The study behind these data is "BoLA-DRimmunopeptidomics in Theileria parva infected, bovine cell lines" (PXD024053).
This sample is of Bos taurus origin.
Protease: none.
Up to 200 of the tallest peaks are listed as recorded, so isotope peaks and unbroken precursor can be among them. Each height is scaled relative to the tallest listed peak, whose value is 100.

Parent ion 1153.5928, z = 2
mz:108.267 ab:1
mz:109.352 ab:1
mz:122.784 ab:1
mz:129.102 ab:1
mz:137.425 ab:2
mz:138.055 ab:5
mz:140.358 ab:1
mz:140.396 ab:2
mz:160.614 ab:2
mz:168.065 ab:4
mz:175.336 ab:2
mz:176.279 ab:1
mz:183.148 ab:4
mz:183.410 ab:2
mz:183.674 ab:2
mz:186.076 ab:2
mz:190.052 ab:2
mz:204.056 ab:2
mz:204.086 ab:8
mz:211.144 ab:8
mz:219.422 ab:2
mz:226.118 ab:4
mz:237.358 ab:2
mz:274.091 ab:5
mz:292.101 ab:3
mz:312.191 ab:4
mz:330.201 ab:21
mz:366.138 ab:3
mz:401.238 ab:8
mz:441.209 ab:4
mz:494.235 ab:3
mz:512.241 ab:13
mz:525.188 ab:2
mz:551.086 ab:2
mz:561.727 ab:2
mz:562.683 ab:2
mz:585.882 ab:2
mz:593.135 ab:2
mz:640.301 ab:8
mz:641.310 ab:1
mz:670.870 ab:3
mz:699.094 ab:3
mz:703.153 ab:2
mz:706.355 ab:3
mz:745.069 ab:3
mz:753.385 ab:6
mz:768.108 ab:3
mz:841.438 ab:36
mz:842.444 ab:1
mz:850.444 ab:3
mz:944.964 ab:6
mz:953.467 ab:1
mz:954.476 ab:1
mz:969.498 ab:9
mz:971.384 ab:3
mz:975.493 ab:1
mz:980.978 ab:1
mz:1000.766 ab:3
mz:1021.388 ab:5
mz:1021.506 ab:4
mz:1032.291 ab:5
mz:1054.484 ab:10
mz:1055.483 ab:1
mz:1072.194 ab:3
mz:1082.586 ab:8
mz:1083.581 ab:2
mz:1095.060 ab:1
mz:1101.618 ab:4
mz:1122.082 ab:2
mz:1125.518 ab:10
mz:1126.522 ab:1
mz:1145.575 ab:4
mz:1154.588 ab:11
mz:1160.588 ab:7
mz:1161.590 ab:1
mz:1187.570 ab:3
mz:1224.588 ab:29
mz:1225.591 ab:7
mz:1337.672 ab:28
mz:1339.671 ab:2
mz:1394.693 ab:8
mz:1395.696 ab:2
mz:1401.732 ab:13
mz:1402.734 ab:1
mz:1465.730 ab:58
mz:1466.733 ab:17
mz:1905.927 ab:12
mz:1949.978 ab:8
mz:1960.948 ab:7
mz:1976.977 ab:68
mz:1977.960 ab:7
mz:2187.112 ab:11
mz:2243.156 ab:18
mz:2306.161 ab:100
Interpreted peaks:
- parent, 2306.161
- b18, 1976.977
- b13, 1465.730
- y8, 841.438
- b10, 1224.588
- b11, 1337.672
- y3, 330.201
- b13 iso1, 1466.733
- internal-PQSQA, 512.241
- b13-CH4SO, 1401.732
- b17, 1905.927
- b20, 2187.112
- b9, 1125.518
- b8, 1054.484
- y10, 969.498
- y11, 1082.586
- internal-PL, 211.144
- y4, 401.238
- b12, 1394.693
- b10 iso1, 1225.591
- b10-CH4SO, 1160.588
- b17-NH3^2, 944.964
- internal-PQSQ, 441.209
- y3-H2O, 312.191
- internal-PL-CO, 183.148
- internal-PQ, 226.118
- b1, 190.052
- b12 iso1, 1395.696
- y11 iso1, 1083.581
- b8 iso1, 1055.483
- b9 iso1, 1126.522
- b10-CH4SO iso1, 1161.590
- y8 iso1, 842.444
- b17^2, 953.467
- b13-CH4SO iso1, 1402.734
Proposed sequence: (ac)-M(ox)IKEEHEVAVLGAPQSQAPLT [very high]
Calculated mass: 2305.1624 Da
Precursor error: +3.7 ppm
Explained intensity: 73%
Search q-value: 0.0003
Measured neutral mass: 2305.171 Da